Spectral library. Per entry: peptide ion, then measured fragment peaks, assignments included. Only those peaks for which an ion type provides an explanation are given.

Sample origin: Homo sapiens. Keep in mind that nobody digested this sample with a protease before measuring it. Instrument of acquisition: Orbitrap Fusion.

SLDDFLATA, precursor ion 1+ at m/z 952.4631
173.13: 45 a2
201.12: 26 b2
231.06: 9 int(DD)
233.17: 10 int(FL-CO)
235.11: 14 int(DF-CO)
244.13: 5 y3-H2O
261.16: 8 int(FL)
263.10: 13 int(DF)
316.15: 10 b3
344.15: 9 int(LDD)
376.19: 9 int(DFL)
378.13: 21 int(DDF)
413.17: 14 b4-H2O
431.18: 22 b4
491.21: 10 int(LDDF)
550.25: 15 a5
560.24: 29 b5-H2O
578.25: 25 b5
663.34: 6 a6
673.32: 24 b6-H2O
691.33: 47 b6
744.36: 34 b7-H2O
762.37: 86 b7
845.40: 48 b8-H2O
863.41: 100 b8
934.45: 58 precursor-H2O
Reliability: secure

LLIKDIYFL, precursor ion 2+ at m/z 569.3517
84.08: 10 imm K-NH3
86.10: 52 imm L/I
120.08: 61 imm F
132.10: 24 y1
136.08: 18 imm Y
199.18: 19 a2
227.18: 19 b2
229.12: 3 int(DI)
242.19: 4 int(IK)
279.17: 27 y2
357.21: 7 int(IKD)
468.36: 3 b4
520.28: 6 int(KDIY)
583.38: 8 b5
696.47: 15 b6
798.45: 4 y6
859.54: 72 b7
893.51: 6 y7-H2O
911.53: 39 y7
1006.61: 90 b8
1024.62: 5 y8
1137.70: 100 precursor
Reliability: secure

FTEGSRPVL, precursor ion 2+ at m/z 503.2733
86.10: 6 imm L/I
120.08: 24 imm F
132.10: 2 y1
169.13: 2 int(PV-CO)
197.13: 2 int(PV)
203.10: 1 int(TE-CO)
221.13: 10 a2
231.10: 1 int(TE)
231.11: 4 b2-H2O
249.12: 8 b2
301.16: 1 int(GSR)
328.22: 3 y3
360.16: 2 b3-H2O
430.21: 2 int(EGSR)
484.32: 1 y4
571.36: 2 y5
628.38: 25 y6
678.32: 3 b6
739.41: 4 y7-H2O
757.42: 45 y7
858.47: 18 y8
874.44: 5 b8
1005.54: 100 precursor
Reliability: secure